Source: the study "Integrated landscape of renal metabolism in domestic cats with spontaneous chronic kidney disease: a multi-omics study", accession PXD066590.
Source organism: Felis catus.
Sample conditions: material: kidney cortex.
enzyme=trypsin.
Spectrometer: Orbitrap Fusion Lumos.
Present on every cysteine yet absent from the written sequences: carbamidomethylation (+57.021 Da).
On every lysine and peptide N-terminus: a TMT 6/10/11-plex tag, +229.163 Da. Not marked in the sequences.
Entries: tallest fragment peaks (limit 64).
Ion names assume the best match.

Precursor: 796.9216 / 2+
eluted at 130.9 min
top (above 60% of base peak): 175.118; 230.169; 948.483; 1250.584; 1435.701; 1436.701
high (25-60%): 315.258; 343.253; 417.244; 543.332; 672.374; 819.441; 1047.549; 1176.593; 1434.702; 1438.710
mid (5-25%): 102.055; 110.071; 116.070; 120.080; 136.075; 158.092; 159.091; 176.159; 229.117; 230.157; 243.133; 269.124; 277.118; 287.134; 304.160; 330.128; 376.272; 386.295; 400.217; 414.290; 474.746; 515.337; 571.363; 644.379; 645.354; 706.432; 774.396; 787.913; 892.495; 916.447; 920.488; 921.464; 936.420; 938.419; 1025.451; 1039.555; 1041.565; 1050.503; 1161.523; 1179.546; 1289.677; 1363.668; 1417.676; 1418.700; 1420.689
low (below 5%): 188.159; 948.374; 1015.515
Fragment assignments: y1+ +R = 175.118 | y2+ +E = 304.160 | y3+ +L = 417.244 | y5+ +VE = 645.354 | y6+ +E = 774.396 | y7+ +F = 921.464 | y8+ +E = 1050.503 | y9+ +E = 1179.546 | y10+ +A = 1250.584 | b1+ +I = 343.253 | b2+ +A = 414.290 | b3+ +E = 543.332 | b4+ +E = 672.374 | b5+ +F = 819.441 | b6+ +E = 948.483 | b7+ +V = 1047.549 | b8+ +E = 1176.593 | b9+ +L = 1289.677 | y1-NH3+ = 158.092 | y2-NH3+ = 287.134 | y3-NH3+ = 400.217 | a1+ = 315.258 | a2+ = 386.295 | a3+ = 515.337 | a4+ = 644.379 | a6+ = 920.488 | parent-H2O++ = 787.913 | internal-EV = 229.117 | internal-EL = 243.133 | internal-EF = 277.118 | internal-AEE = 330.128 | Imm-E = 102.055 | Imm-F = 120.080 | cleaved tag = 230.169
Top candidate: IAEEFEVELER [99%]
Modifications: only the fixed ones | Formula: C68[13C]4H114N15[15N]O24 | Monoisotopic mass: 1591.8296 Da | Explained intensity: 69% | Bonds covered: 10 of 10 | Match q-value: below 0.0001 | Protein match: pyruvate carboxylase (PC, A0ABI8ASF2) | Position in protein: 1109-1119 | Taxon: Felis catus | Order not fixed by the main ion series: none